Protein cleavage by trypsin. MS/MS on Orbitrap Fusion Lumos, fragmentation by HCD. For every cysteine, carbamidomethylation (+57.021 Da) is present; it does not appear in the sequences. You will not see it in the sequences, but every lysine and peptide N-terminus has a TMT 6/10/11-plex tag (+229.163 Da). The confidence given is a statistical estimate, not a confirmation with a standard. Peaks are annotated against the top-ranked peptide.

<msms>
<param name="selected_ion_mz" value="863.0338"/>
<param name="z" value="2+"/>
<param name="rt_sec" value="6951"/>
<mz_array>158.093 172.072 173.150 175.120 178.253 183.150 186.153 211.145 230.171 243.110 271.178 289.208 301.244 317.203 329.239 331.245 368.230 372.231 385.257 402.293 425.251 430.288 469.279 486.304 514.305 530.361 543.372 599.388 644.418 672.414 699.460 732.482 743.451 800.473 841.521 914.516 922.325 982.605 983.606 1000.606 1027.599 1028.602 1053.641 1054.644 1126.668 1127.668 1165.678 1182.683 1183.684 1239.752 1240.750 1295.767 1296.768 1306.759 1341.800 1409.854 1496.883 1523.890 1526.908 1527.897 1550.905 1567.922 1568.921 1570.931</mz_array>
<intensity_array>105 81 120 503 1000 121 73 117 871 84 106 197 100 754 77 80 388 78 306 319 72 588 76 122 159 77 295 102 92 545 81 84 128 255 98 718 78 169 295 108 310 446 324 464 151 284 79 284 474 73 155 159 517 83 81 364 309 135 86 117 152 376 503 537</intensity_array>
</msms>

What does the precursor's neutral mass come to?
It is 1724.053 Da, since (m/z − 1.00728) × 2 gives that value.

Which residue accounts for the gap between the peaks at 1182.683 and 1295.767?
Measured gap 113.084 versus residue mass 113.084: a match to leucine or isoleucine (L/I).

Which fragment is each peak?
- y1, 175.120
- y3, 385.257
- y4, 486.304
- y5, 599.388
- y9, 982.605
- y10, 1053.641
- y11, 1182.683
- y12, 1295.767
- b1, 317.203
- b2, 430.288
- b3, 543.372
- b4, 672.414
- b5, 743.451
- b6, 800.473
- b7, 914.516
- b8, 1027.599
- b9, 1126.668
- b10, 1239.752
- y1-NH3, 158.093
- y2-NH3, 271.178
- y3-NH3, 368.230
- y4-NH3, 469.279
- a1, 289.208
- a2, 402.293
- a4, 644.418
- internal GN, 172.072
- internal PL-CO, 183.150
- internal PL, 211.145
- internal AGN, 243.110
- cleaved tag, 230.171

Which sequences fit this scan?
1. SLLEAGNLVLTPLR [0.99]

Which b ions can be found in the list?
b1, b2, b3, b4, b5, b6, b7, b8, b9 and b10.

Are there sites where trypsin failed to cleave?
There are none.

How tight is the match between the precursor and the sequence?
Theory gives m/z 863.0272; the error is then +7.6 ppm.

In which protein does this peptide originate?
Cobalamin biosynthesis protein CobD (cobD, B8G243), residues 102 to 115.